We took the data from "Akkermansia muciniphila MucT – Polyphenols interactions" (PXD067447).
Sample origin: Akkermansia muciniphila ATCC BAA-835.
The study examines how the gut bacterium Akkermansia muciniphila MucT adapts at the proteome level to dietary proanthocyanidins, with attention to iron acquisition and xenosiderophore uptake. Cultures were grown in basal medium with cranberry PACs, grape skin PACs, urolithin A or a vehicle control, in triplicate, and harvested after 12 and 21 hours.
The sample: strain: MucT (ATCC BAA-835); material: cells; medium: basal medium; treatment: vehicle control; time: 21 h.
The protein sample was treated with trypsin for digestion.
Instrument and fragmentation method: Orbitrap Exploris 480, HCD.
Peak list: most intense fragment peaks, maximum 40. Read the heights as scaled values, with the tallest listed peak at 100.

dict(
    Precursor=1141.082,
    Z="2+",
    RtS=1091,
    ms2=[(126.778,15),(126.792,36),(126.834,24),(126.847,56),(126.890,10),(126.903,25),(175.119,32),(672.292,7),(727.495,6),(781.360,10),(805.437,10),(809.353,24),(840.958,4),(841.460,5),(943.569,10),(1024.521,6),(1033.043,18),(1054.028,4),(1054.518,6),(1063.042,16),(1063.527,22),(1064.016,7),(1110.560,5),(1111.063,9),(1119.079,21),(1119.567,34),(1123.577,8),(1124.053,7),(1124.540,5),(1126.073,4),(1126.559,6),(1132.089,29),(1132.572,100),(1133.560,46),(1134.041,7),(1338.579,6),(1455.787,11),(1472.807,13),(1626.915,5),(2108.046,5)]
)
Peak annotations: 175.119: y1 +R; 727.495: y6; 943.569: y8 +SE; 1472.807: y13; 805.437: y14(2+) +H; 840.958: y15(2+) +A; 1033.043: y18(2+) +QQQ; 672.292: b6; 809.353: b7 +H; 1054.028: b19(2+); 1455.787: y13-17; 1024.521: y18-17(2+); 781.360: a7; 1132.572: parent-17(2+); 841.460: y15(2+) iso1
Proposed sequence: SEQQQAHPTTTESELIAVRR [strong]
Modified residues: none | Elemental formula: C94H157N31O35 | Theoretical neutral mass: 2280.1458 Da | Matched intensity: 39% | Bond coverage: 7 of 19 | Protein: Lysine--tRNA ligase (lysS, B2UQ97) | Protein positions: 2-21 | Species: Akkermansia muciniphila